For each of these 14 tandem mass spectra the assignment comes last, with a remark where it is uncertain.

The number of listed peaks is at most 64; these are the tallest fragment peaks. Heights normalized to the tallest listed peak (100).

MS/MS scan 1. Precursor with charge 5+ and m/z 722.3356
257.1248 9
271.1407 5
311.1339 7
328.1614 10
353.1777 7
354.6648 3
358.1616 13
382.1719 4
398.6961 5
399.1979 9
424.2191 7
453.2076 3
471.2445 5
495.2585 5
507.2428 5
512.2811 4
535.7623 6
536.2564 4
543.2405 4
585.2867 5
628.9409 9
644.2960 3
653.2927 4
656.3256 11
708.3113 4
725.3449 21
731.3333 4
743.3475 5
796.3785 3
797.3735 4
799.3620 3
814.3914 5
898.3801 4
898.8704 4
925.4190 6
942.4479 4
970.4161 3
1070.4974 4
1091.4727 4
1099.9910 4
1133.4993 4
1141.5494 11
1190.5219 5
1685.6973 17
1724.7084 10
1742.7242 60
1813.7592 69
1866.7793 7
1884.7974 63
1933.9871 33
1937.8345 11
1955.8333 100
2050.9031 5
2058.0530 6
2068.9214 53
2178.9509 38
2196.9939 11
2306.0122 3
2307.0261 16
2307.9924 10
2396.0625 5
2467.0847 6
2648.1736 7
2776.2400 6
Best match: IEDLNASAQQAAAQQLAAAGGADHDH[Carbamidomethyl]AGHSHGESSK [unlikely, 30%] or IEDLNASAQQAAAQQLAAAGGADHDHAGH[Carbamidomethyl]SHGESSK [unlikely, 20%] or IEDLNASAQQAAAQQLAAAGGADH[Carbamidomethyl]DHAGHSHGESSK [unlikely, 10%] or something else [possible, 40%]
Assigned peaks under the best match: y5 (507.2428), y6 +H (644.2960), y7 +S (731.3333), y9 +GH (925.4190), y11 +H[Carbamidomethyl]A (1190.5219), y12²⁺ +D (653.2927), y16 (1685.6973), y17 +G (1742.7242), y18 +A (1813.7592), y19 +A (1884.7974), y19³⁺ (628.9409), y20 +A (1955.8333), y21 +L (2068.9214), y22 +Q (2196.9939), y24 +AQ (2396.0625), y24³⁺ (799.3620), y25 +A (2467.0847), b3 +IED (358.1616), b4 +L (471.2445), b5 +N (585.2867), b6 +A (656.3256), b7 +S (743.3475), b8 +A (814.3914), b9 +Q (942.4479), b10 +Q (1070.4974), b11 +A (1141.5494), y17-H2O (1724.7084), y18-H2O²⁺ (898.3801), y18-NH3²⁺ (898.8704), y19-H2O (1866.7793), y20-H2O (1937.8345), y21-H2O (2050.9031), y22-H2O (2178.9509), y23-H2O (2307.0261), y23-NH3 (2307.9924), y27-H2O (2648.1736), y28-H2O (2776.2400), b7-H2O (725.3449), b8-H2O (796.3785), b8-NH3 (797.3735), internal QQ (257.1248), internal QAA (271.1407), internal AQQ (328.1614), internal AQQA (399.1979)

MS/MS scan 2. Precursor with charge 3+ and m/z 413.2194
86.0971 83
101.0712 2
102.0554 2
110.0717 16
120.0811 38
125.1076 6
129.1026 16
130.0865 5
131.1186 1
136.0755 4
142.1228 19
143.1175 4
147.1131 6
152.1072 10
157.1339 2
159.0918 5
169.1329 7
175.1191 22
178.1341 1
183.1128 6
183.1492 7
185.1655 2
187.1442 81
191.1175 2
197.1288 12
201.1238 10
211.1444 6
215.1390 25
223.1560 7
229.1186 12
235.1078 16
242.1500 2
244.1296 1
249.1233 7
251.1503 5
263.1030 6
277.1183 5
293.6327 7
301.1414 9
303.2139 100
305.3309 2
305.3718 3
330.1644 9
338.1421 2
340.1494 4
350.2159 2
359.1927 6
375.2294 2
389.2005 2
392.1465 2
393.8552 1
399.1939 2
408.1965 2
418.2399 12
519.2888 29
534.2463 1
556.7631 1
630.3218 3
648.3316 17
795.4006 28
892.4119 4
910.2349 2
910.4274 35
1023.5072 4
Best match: LTLDFETN[Deamidated]KR [confident, 99%]
Assigned peaks: y1 +R (175.1191), y2 +K (303.2139), y3 +N[Deamidated] (418.2399), y4 +T (519.2888), y5 +E (648.3316), y6 +F (795.4006), y7 +D (910.4274), y8 +L (1023.5072), b2 +LT (215.1390), y5-H2O (630.3218), y6-H2O²⁺ (389.2005), y7-H2O (892.4119), b2-H2O (197.1288), a2 (187.1442), internal LD-CO (201.1238), internal LD (229.1186), internal DF-CO (235.1078), internal N[Deamidated]K (244.1296), internal FE-CO (249.1233), internal DF (263.1030), internal FE (277.1183), internal TLD (330.1644), internal DFE (392.1465), imm(L/I) (86.0971), imm(E) (102.0554), imm(F) (120.0811)

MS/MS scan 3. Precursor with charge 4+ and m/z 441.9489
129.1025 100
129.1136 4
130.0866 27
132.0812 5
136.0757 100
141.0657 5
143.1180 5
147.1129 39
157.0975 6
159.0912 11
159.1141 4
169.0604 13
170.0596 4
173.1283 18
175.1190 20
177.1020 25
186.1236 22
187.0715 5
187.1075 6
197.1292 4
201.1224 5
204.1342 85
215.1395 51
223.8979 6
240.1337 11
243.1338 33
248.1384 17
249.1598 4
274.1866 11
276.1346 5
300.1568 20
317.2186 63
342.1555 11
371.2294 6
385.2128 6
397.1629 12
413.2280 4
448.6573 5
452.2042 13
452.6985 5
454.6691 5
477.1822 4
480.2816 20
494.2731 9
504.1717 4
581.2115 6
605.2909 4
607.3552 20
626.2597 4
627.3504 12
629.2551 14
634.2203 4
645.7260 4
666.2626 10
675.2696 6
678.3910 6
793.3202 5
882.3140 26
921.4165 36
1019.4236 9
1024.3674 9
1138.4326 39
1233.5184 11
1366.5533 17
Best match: IEGVDNTDAANFYLGK plus a calcium ion in place of two protons (+37.947 Da), site not determined [probable, 90%]
Assigned peaks: y1 +K (147.1129), y2 +G (204.1342), y3 +L (317.2186), y3²⁺ (159.1141), y4 +Y (480.2816), y5 +F (627.3504), y12 (1366.5533), b2 +IE (243.1338), b3 +G (300.1568), b8 (882.3140), b11 +AAN (1138.4326), y1-H2O (129.1025), y1-NH3 (130.0866), y2-H2O (186.1236), y2-NH3 (187.1075), y9-NH3 (1019.4236), y11-H2O (1233.5184), y12-NH3²⁺ (675.2696), a2 (215.1395), internal GV (157.0975), internal EG-H2O (169.0604), internal EG (187.0715), imm(Y) (136.0757)

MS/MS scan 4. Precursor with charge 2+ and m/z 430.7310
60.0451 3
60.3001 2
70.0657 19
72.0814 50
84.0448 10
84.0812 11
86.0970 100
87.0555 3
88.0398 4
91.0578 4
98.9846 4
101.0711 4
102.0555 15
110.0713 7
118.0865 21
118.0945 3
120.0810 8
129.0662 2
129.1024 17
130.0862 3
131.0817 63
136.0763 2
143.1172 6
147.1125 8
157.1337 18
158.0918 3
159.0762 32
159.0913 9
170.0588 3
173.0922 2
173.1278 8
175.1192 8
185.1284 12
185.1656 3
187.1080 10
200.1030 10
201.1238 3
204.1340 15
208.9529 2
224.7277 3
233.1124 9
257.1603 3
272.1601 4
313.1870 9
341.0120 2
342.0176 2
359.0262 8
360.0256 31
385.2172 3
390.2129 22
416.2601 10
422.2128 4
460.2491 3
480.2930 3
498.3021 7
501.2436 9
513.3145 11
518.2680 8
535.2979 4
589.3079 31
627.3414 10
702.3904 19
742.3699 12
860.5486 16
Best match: SALAQWGK [probable, 85%] or something else [unlikely, 15%]
Assigned peaks: y1 +K (147.1125), y2 +G (204.1340), y3 +W (390.2129), y4 +Q (518.2680), y5 +A (589.3079), y6 +L (702.3904), b2 +SA (159.0762), b3 +L (272.1601), y1-H2O (129.1024), y1-NH3 (130.0862), y2-NH3 (187.1080), y4-NH3 (501.2436), a1 (60.0451), a2 (131.0817), internal AL-CO (157.1337), internal AL (185.1284), internal AQ (200.1030), internal LAQ (313.1870), imm(Q-NH3) (84.0448), imm(K-NH3) (84.0812), imm(L/I) (86.0970), imm(Q) (101.0711), imm(W) (159.0913)

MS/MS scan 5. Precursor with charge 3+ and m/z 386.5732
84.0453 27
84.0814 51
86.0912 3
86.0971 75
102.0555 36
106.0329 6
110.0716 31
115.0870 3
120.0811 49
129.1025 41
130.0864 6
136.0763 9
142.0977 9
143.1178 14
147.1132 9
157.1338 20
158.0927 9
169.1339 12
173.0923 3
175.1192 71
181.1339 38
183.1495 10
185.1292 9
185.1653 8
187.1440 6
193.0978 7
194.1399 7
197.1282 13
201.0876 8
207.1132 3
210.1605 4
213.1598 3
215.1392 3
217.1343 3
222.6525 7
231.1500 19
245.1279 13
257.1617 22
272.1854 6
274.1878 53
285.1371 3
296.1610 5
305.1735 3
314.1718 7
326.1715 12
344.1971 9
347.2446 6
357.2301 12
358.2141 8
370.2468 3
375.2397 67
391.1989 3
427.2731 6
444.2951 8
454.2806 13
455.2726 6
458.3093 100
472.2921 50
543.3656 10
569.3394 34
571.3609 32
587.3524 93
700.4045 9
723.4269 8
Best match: KVFPVEAIVR [confident, 99%]
Assigned peaks: y1 +R (175.1192), y2 +V (274.1878), y3²⁺ +I (194.1399), y4 +A (458.3093), y5 +E (587.3524), b3 +KVF (375.2397), b4 +P (472.2921), b5 +V (571.3609), b6 +E (700.4045), y1-NH3 (158.0927), y2-NH3 (257.1617), y3-NH3 (370.2468), y5-H2O (569.3394), b2-H2O (210.1605), b3-H2O (357.2301), b3-NH3 (358.2141), b4-H2O (454.2806), a3 (347.2446), a4 (444.2951), a5 (543.3656), internal AI-CO (157.1338), internal PV-CO (169.1339), internal EA-CO (173.0923), internal AI (185.1292), internal IV-CO (185.1653), internal PV (197.1282), internal EA (201.0876), internal IV (213.1598), internal FP-CO (217.1343), internal FP (245.1279), internal EAI-H2O (296.1610), internal EAI (314.1718), internal PVE (326.1715), internal VFP (344.1971), imm(E-H2O) (84.0453), imm(K-NH3) (84.0814), imm(L/I) (86.0971), imm(E) (102.0555), imm(F) (120.0811)

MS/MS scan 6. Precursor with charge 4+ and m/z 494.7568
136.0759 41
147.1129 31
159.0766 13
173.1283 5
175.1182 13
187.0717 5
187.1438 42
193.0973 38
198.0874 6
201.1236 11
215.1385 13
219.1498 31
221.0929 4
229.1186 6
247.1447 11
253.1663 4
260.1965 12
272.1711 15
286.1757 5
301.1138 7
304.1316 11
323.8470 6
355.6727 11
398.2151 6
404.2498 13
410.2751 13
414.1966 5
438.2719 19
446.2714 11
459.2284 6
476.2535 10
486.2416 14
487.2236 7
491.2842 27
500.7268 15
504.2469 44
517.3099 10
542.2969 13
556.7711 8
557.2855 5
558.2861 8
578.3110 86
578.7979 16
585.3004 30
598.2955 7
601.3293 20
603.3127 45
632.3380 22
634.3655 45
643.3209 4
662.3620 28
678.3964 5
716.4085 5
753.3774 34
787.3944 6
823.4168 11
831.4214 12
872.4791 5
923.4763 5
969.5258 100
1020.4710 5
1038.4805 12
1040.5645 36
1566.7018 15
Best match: VFNKEHELDTALSSGSIK via the M+1 peak [likely, 80%] or VFN[Deamidated]KEHELDTALSSGSIK [unlikely, 10%]
Assigned peaks under the best match: y1 +K (147.1129), y2 +I (260.1965), y4 +GS (404.2498), y5 +S (491.2842), y6 +S (578.3110), b2 +VF (247.1447), b9²⁺ (556.7711), b10-H2O²⁺ (598.2955), a2 (219.1498)

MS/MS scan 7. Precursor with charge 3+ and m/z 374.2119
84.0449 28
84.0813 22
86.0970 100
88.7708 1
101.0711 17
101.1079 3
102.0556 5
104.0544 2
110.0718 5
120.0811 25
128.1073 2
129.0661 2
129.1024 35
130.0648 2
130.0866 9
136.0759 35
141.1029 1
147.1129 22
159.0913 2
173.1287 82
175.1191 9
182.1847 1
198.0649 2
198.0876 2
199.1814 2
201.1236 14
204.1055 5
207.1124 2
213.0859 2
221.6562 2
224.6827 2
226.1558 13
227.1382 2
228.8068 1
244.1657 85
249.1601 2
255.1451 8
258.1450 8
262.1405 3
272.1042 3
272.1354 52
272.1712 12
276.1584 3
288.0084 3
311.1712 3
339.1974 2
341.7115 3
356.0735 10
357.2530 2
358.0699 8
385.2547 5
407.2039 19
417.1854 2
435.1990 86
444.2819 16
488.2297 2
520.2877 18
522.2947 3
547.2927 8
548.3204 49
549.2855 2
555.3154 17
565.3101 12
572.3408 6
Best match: RDYLQSLPK via the M+1 peak [confident, 99%]
Assigned peaks: y1 +K (147.1129), y2 +P (244.1657), y3 +L (357.2530), y4 +S (444.2819), y5 +Q (572.3408), b2 +RD (272.1354), b3 +Y (435.1990), y1-H2O (129.1024), y1-NH3 (130.0866), y2-H2O (226.1558), y2-NH3 (227.1382), y5-NH3 (555.3154), b3-H2O (417.1854), a3 (407.2039), internal SL-CO (173.1287), internal SL (201.1236), imm(Q-NH3) (84.0449), imm(K-NH3) (84.0813), imm(L/I) (86.0970), imm(Q) (101.0711), imm(K) (101.1079), imm(Y) (136.0759)

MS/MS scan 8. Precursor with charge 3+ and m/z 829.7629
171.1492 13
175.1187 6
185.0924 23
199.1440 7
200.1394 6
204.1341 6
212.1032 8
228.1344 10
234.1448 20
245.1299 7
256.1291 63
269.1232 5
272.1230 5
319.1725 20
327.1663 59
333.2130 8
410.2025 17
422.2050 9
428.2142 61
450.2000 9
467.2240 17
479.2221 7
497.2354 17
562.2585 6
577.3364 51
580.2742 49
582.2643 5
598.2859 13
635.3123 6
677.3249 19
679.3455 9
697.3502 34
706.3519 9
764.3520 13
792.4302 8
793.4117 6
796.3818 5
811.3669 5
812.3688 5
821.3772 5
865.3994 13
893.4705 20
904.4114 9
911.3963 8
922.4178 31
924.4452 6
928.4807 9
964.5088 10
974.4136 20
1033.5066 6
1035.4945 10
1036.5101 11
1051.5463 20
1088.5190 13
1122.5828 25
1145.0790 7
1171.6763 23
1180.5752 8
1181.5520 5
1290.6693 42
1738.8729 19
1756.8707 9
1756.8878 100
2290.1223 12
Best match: VVNDDVLRPEVLNLDSGADYVK[Carbamidomethyl] [unlikely, 30%] or VVNDDVLRPEVLNLDSGAD[Carbamidomethyl]YVK [unlikely, 10%] or something else [possible, 60%]
Assigned peaks under the best match: y1 +K[Carbamidomethyl] (204.1341), y7 (796.3818), y20²⁺ (1145.0790), b2 +VV (199.1440), b4 +ND (428.2142), y17-NH3²⁺ (964.5088), b4-H2O (410.2025), a2 (171.1492)

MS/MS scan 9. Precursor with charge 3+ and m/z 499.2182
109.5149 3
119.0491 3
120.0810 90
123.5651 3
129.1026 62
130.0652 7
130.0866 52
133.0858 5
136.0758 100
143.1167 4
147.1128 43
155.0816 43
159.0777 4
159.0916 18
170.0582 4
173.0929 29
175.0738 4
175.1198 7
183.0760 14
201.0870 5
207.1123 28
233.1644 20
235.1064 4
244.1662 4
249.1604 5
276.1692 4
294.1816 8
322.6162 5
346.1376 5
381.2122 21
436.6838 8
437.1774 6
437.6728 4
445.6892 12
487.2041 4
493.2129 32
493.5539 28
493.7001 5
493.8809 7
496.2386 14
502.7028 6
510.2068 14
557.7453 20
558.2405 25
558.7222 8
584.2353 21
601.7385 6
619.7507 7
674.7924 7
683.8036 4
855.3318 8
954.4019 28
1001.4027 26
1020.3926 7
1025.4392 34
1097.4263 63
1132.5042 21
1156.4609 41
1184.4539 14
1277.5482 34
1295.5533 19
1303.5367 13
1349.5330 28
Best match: EAYLEWAVDSFK with a calcium ion in place of two protons (+37.947 Da) (unlocalised) [probable, 90%]
Assigned peaks: y1 +K (147.1128), y2 +F (294.1816), y3 +S (381.2122), y4 +D (496.2386), y8²⁺ (510.2068), y9 +L (1132.5042), y10 +Y (1295.5533), y11²⁺ +A (683.8036), b2 +EA (201.0870), b11 (1349.5330), y1-H2O (129.1026), y1-NH3 (130.0866), y2-H2O (276.1692), y8-H2O (1001.4027), y9-H2O²⁺ (557.7453), y9-NH3²⁺ (558.2405), y10-H2O (1277.5482), y11-H2O²⁺ (674.7924), b2-H2O (183.0760), b3-H2O (346.1376), b9-H2O (1097.4263), b10-H2O (1184.4539), a2 (173.0929), prec-H2O³⁺ (493.2129), internal AY-CO (207.1123), internal AY (235.1064), imm(F) (120.0810), imm(Y) (136.0758), imm(W) (159.0916)

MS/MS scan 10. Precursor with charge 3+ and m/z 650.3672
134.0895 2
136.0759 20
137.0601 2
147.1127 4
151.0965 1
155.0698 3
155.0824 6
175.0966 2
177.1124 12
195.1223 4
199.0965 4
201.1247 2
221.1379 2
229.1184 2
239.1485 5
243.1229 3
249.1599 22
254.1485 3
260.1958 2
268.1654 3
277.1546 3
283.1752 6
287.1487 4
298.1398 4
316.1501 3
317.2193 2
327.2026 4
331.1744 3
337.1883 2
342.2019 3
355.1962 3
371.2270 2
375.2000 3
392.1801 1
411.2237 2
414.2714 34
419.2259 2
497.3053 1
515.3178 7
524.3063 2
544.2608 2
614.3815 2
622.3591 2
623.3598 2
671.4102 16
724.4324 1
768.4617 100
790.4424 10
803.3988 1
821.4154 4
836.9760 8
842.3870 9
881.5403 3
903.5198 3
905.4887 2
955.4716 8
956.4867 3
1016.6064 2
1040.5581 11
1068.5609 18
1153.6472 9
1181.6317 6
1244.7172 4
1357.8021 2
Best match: YIDSIIDLLLPGVTPGIK with a sodium ion in place of a proton (+21.982 Da) (unlocalised) [probable, 90%]
Assigned peaks: y1 +K (147.1127), y2 +I (260.1958), y3 +G (317.2193), y4 +P (414.2714), y5 +T (515.3178), y6 +V (614.3815), y7 +G (671.4102), y8 +P (768.4617), y9 +L (881.5403), y12 +D[Cation:Na]LL (1244.7172), y13 +I (1357.8021), y16²⁺ +DSI (836.9760), b2 +YI (277.1546), b3 +D (392.1801), b7 (842.3870), b8 +L (955.4716), b9 +L (1068.5609), b10 +L (1181.6317), y5-H2O (497.3053), y7-H2O²⁺ (327.2026), a2 (249.1599), a9 (1040.5581), a10 (1153.6472), internal PG (155.0824), internal SI (201.1247), internal ID (229.1184), internal PGV (254.1485), internal LPG (268.1654), internal IDS-H2O (298.1398), internal IDS (316.1501), internal PGVT (355.1962), imm(Y) (136.0759)

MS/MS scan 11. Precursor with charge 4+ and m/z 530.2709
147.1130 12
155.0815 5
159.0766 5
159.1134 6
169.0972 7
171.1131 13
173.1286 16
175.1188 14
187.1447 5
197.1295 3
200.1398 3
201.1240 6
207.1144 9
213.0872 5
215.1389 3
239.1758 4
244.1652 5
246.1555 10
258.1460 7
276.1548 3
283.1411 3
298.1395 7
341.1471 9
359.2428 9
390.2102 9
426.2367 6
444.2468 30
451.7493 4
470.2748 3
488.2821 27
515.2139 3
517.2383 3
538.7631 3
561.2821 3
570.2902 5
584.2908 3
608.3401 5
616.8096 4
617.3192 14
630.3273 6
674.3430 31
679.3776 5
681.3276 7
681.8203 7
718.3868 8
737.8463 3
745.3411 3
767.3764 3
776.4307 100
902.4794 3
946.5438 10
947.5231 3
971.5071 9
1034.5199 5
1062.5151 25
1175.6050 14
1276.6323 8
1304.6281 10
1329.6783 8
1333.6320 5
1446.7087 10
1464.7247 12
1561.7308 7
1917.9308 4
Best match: VTPDQLPPLPAHQELPAEK + a potassium ion in place of a proton (+37.956 Da) (site open) [possible, 40%] or something else [possible, 60%]
Assigned peaks: y1 +K (147.1130), y2 +E (276.1548), y4 +PA (444.2468), y17 (1917.9308), b2 +VT (201.1240), b12 (1304.6281), b14 +QE (1561.7308), y2-H2O (258.1460), y4-H2O (426.2367), a2 (173.1286)

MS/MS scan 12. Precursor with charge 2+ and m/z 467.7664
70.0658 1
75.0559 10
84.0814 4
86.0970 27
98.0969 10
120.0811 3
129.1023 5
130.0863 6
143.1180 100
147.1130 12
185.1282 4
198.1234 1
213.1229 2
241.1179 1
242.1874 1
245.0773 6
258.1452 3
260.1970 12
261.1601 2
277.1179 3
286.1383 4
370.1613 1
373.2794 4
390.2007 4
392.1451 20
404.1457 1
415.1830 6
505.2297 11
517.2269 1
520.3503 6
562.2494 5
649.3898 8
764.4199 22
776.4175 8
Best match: [Carbamidomethyl]-IDEFLIK [probable, 90%]
Assigned peaks: y1 +K (147.1130), y2 +I (260.1970), y3 +L (373.2794), y4 +F (520.3503), y5 +E (649.3898), y6 +D (764.4199), b2 +[Carbamidomethyl]-ID (286.1383), b3 +E (415.1830), b4 +F (562.2494), y1-H2O (129.1023), y1-NH3 (130.0863), y2-H2O (242.1874), a1 (143.1180), a2 (258.1452), internal DE (245.0773), internal FL (261.1601), internal EF (277.1179), internal EFL (390.2007), internal DEF (392.1451), internal DEFL (505.2297), imm(K-NH3) (84.0814), imm(L/I) (86.0970), imm(F) (120.0811)

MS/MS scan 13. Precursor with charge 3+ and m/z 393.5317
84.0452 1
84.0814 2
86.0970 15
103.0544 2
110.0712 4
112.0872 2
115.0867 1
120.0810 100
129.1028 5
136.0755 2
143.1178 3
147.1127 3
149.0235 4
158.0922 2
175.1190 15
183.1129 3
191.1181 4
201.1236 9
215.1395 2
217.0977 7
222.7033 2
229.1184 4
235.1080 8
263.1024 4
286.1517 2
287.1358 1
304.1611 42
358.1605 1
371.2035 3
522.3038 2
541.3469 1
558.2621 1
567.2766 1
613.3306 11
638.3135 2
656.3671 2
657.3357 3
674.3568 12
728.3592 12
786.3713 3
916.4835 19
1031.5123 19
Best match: FDLEVRDER [confident, 99%]
Assigned peaks: y1 +R (175.1190), y2 +E (304.1611), y5 +VRD (674.3568), y7 +LE (916.4835), y8 +D (1031.5123), b2 +FD (263.1024), y1-NH3 (158.0922), y2-H2O (286.1517), y2-NH3 (287.1358), y4-NH3 (558.2621), y5-NH3 (657.3357), y6-NH3 (786.3713), a2 (235.1080), internal DL-CO (201.1236), internal DL (229.1184), internal DLE (358.1605), internal VRD (371.2035), imm(E-H2O) (84.0452), imm(L/I) (86.0970), imm(R-NH3) (112.0872), imm(F) (120.0810)

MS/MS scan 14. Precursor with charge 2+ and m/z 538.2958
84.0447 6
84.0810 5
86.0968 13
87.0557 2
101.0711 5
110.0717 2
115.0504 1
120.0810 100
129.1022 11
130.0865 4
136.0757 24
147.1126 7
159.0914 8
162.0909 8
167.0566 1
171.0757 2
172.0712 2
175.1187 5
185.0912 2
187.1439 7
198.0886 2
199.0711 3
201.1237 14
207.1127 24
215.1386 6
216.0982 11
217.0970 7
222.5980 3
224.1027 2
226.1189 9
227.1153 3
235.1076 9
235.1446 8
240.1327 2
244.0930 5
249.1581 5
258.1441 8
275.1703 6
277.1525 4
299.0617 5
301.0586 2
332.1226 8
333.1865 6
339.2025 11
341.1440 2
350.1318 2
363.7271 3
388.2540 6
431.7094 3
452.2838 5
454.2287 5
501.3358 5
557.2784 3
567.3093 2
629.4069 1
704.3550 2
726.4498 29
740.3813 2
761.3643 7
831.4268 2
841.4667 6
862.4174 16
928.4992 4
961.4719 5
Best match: FSDPQLIQK [probable, 90%]
Assigned peaks: y1 +K (147.1126), y2 +Q (275.1703), y3 +I (388.2540), y4 +L (501.3358), y5 +Q (629.4069), y6 +P (726.4498), y6²⁺ (363.7271), y7 +D (841.4667), y8 +S (928.4992), b2 +FS (235.1076), b3 +D (350.1318), y1-H2O (129.1022), y1-NH3 (130.0865), y2-NH3 (258.1441), b2-H2O (217.0970), b3-H2O (332.1226), a2 (207.1127), internal PQ (226.1189), internal PQL (339.2025), internal DPQ (341.1440), internal PQLI (452.2838), internal DPQL (454.2287), imm(Q-NH3) (84.0447), imm(K-NH3) (84.0810), imm(L/I) (86.0968), imm(Q) (101.0711), imm(F) (120.0810)

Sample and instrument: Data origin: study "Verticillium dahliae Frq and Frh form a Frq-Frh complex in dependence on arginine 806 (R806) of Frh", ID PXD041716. Species of origin: Verticillium dahliae JR2. Protein cleavage by trypsin. The mass spectrometer was Q Exactive HF. Note that fragments of known charge are reported as if singly charged.